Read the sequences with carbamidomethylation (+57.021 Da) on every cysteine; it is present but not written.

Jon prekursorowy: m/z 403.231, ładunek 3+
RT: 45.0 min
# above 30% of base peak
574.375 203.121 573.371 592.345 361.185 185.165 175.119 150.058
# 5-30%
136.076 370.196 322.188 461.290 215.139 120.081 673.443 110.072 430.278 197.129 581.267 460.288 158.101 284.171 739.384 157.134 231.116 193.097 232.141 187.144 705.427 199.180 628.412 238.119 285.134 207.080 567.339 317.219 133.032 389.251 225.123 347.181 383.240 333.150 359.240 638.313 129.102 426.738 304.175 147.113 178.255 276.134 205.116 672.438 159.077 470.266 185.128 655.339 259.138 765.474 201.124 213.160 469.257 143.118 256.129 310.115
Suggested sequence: ELLIGN[Deamidated]HALAR
Conf.: almost certain
Theoretical neutral mass: 1206.6721 Da; Share of listed intensity explained: 18%; Bond coverage: 6 of 10; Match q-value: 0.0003; Order taken from the database: E1-L3, G5-N6, L9-A10
Matched peaks: [(175.12, "y1 +R"), (359.24, "y3 +LA"), (430.28, "y4 +A"), (567.34, "y5 +H"), (284.17, "y5++"), (739.38, "y7 +GN[Deamidated]"), (370.20, "y7++"), (426.74, "y8++ +I"), (225.12, "b2-H2O"), (215.14, "a2"), (110.07, "imm(H)")]

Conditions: Species of origin: Moorella thermoacetica ATCC 39073. Experimental condition: strain: ATCC 39073. The digesting enzyme was trypsin. Fragmentation: HCD; instrument: Orbitrap Fusion Lumos.